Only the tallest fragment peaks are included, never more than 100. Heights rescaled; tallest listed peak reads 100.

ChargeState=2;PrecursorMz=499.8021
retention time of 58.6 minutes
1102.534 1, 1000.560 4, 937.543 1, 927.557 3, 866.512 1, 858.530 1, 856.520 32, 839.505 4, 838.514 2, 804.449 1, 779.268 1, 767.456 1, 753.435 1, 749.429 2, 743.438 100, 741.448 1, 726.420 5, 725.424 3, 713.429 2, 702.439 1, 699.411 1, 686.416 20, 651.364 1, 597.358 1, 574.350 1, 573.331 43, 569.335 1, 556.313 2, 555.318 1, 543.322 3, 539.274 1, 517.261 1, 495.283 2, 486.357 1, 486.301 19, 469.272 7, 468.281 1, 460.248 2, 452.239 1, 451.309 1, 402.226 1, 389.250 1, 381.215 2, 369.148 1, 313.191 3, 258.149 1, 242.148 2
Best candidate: AALGLSPITR
Estimated probability: 99%
PTMs: none | Calculated monoisotopic mass: 997.5920 Da | Error: -2.4 ppm | Share of listed intensity explained: 80% | Cleavages seen: 7 of 9 | From protein: Dual oxidase 1 (DUOX1, Q9NRD9) | Location: 440-449 | Stretches of unproven order: I8-R10
Assignments: 242.148 -> internal ALG, 389.250 -> y3, 469.272 -> y4-NH3, 486.301 -> y4, 555.318 -> y5-H2O, 573.331 -> y5, 686.416 -> y6, 725.424 -> y7-H2O, 743.438 -> y7, 838.514 -> y8-H2O, 856.520 -> y8, 927.557 -> y9

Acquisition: The specimen is from Homo sapiens. Sample conditions: material: esophageal biopsy. Digested with trypsin. Mass spectrometer used: timsTOF Pro 2.